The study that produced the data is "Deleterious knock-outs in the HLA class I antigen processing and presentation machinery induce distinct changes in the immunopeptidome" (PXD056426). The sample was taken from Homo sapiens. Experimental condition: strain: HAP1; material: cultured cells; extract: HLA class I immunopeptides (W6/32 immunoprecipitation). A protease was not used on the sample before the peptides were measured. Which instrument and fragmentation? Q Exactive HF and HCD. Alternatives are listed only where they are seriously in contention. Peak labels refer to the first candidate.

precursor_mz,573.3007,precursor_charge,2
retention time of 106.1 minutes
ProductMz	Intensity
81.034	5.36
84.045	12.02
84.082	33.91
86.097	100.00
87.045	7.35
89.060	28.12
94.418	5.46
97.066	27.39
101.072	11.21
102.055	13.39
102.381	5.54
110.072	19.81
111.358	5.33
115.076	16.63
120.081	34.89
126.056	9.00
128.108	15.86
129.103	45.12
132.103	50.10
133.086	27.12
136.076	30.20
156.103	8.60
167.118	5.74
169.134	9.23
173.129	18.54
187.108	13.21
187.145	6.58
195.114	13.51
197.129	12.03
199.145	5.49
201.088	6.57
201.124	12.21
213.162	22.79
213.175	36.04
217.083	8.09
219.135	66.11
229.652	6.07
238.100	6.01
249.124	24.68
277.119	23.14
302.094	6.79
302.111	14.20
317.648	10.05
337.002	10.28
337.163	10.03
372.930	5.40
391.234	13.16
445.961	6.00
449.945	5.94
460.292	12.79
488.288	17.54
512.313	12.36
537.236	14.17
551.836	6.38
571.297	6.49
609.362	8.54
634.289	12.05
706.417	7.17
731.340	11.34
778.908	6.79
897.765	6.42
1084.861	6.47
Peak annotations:
y1 +L	132.103
y2 +S	219.135
y5 +PPV	512.313
y6 +P	609.362
y7 +P	706.417
b2 +FE	277.119
b4 +YP	537.236
b5 +P	634.289
b6 +P	731.340
y2-H2O	201.124
a2	249.124
int PPPV	391.234
int PPPPV	488.288
imm E-H2O	84.045
imm L/I	86.097
imm E	102.055
imm F	120.081
imm Y	136.076
Candidates, best first:
1) FEYPPPPVSL - 0.99
Mods: none
Calculated monoisotopic mass: 1144.5805 Da
Mass error: +5.6 ppm
Share of listed intensity explained: 45%
Bonds covered: 7 of 9
Taxon: Homo sapiens
Measured neutral mass: 1144.587 Da
Stretches of unproven order: F1-E2, P7-V8